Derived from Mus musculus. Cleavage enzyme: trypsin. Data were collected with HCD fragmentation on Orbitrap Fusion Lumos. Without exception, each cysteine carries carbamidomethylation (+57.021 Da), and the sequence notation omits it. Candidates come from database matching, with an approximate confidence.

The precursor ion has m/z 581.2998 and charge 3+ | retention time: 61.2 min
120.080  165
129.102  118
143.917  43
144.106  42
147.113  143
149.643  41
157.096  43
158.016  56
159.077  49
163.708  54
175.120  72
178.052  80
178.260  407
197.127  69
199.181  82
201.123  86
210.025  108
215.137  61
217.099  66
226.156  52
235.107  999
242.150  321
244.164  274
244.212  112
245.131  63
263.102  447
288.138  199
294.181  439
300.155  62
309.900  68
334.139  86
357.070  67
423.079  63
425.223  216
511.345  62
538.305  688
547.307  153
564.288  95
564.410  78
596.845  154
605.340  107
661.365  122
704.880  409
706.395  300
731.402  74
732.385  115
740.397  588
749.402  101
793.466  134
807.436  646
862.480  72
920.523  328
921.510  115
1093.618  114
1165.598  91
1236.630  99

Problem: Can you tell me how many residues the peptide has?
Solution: 16 residues in total.

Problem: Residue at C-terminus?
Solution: Lysine, written K.

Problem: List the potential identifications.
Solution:
1. DFASEVSNVLNKGHPK [0.99]

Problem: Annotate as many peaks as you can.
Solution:
* 120.080 = Imm-F
* 129.102 = y1-H2O
* 147.113 = y1
* 159.077 = internal-AS
* 226.156 = y2-H2O
* 235.107 = a2
* 244.164 = y2
* 263.102 = b2
* 334.139 = b3
* 538.305 = y10-H2O^2
* 547.307 = y10^2
* 596.845 = y11^2
* 661.365 = y12^2
* 704.880 = y13^2
* 740.397 = y14^2
* 793.466 = y7
* 1093.618 = y10
Apparently also in the isolation window: GAILTTMLVSR (2+), giving y1 175.120, b3 242.150, y5 605.340, y6 706.395, y7 807.436, y8 920.523